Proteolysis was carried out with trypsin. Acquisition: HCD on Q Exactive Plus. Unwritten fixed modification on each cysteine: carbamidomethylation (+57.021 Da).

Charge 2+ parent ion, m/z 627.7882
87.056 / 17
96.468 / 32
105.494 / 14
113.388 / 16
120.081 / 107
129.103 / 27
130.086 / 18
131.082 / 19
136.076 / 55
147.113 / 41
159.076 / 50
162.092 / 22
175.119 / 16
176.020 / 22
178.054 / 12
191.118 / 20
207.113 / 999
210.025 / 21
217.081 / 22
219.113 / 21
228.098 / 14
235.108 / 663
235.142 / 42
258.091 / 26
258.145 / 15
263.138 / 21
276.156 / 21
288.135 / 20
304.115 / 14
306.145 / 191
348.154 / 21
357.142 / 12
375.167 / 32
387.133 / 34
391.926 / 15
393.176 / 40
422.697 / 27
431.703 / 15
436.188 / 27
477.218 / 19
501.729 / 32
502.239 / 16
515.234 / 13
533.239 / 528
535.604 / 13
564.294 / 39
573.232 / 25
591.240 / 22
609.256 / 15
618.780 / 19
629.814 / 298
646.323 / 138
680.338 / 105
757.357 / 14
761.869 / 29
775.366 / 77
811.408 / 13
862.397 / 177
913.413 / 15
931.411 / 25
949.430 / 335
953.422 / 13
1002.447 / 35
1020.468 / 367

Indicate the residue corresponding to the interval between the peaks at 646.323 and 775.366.
The gap amounts to 129.043; the matching residue is glutamate (E) at residue mass 129.043.

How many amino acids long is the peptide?
Its length is 11 residues.

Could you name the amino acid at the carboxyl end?
K = lysine.

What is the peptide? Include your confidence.
SFASSELPCEK
ID confidence: 0.99

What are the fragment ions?
120.081 immonium F, 129.103 y1-H2O, 130.086 y1-NH3, 131.082 int. AS-CO, 147.113 y1, 159.076 int. AS, 191.118 int. FA-CO, 207.113 a2, 217.081 int. SE, 219.113 int. FA, 235.108 b2, 258.091 int. PC, 258.145 y2-H2O, 276.156 y2, 288.135 b3-H2O, 304.115 int. SSE, 306.145 b3, 375.167 b4-H2O, 387.133 int. PCE, 393.176 b4, 422.697 y7-H2O++, 431.703 y7++, 436.188 y3, 501.729 y9-H2O++, 515.234 y4-H2O, 533.239 y4, 591.240 b6-H2O, 609.256 b6, 618.780 precursor-H2O++, 646.323 y5, 757.357 y6-H2O, 775.366 y6, 862.397 y7, 931.411 y8-H2O, 949.430 y8, 1020.468 y9

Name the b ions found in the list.
b2, b3, b4 and b6.

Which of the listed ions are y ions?
y1, y2, y3, y4, y5, y6, y7, y8 and y9.